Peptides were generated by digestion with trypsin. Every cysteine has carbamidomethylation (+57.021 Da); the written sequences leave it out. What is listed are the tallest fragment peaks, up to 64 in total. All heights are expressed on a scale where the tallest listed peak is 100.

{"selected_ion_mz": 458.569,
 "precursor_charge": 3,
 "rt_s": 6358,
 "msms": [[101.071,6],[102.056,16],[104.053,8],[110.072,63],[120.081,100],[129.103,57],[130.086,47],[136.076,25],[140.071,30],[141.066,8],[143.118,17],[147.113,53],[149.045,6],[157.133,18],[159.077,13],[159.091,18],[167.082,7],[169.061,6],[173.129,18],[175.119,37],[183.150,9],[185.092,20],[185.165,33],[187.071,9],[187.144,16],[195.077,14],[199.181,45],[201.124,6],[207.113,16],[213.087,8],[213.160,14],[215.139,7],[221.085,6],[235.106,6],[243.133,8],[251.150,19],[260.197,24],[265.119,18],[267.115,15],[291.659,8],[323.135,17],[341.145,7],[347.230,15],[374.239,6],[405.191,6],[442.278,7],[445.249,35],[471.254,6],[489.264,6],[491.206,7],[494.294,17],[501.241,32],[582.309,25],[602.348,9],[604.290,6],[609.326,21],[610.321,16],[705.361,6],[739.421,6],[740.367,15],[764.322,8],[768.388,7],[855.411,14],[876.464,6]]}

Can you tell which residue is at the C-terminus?
R, that is, arginine.

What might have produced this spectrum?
{"LLEYSWHGNVR": "confident, 98%"}

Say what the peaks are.
immonium E = 102.056 | immonium H = 110.072 | immonium Y = 136.076 | immonium W = 159.091 | y1 = 175.119 | a2 = 199.181 | y5^2 = 291.659 | y4 = 445.249 | y8-17^2 = 501.241 | y5 = 582.309 | y6 = 768.388 | y7 = 855.411
Probable co-eluting peptide: ETQEM[Oxidation]MDFSIK, charge 3, m/z 458.87; its peaks: y1 = 147.113 | y2 = 260.197 | y3 = 347.230 | y4 = 494.294 | y5 = 609.326 | y6 = 740.367